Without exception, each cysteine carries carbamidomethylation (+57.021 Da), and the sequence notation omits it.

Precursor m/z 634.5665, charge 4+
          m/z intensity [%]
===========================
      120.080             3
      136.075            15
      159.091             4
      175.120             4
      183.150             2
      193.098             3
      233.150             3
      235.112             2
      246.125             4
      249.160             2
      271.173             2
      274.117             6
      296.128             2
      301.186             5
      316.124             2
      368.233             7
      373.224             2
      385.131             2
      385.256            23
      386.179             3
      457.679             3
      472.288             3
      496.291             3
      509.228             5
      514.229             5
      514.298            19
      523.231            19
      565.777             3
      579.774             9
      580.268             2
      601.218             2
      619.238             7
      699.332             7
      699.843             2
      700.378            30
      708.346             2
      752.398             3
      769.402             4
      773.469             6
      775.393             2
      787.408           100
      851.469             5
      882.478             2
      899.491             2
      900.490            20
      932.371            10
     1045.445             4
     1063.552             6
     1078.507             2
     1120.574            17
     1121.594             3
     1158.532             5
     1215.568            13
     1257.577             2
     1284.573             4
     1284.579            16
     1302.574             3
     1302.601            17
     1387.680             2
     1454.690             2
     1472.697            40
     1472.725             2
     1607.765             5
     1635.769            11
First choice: HSCPHPSELIGSIGYISWEPIR [almost certain]
Formula: C114H171N31O33S | Share of listed intensity explained: 84% | Bond coverage: 15 of 21 | Source protein: Epididymal secretory glutathione peroxidase (GPX5, O18994) | Location: 152-173
What each peak is: imm(Y) 136.075, imm(W) 159.091, y1 175.120, internal SW-CO 246.125, y2-NH3 271.173, internal SW 274.117, y3-NH3 368.233, b3 385.131, y3 385.256, b8-H2O 2+ 457.679, y4-H2O 496.291, b9-H2O 2+ 514.229, y4 514.298, b9 2+ 523.231, b10 2+ 579.774, b5 619.238, b13-H2O 2+ 699.332, y5 700.378, b13 2+ 708.346, y6-H2O 769.402, y6 787.408, y7-H2O 882.478, y7 900.490, b8 932.371, b9 1045.445, y8 1063.552, y9 1120.574, b10 1158.532, b11 1215.568, b12-H2O 1284.579, b12 1302.601, b14-H2O 1454.690, b14 1472.697, a15 1607.765, b15 1635.769

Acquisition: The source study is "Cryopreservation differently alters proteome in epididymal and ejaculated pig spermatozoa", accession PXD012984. The sample derives from Sus scrofa domesticus. Sample details: material: spermatozoa. The proteins underwent trypsin digestion. Recorded on TripleTOF 5600.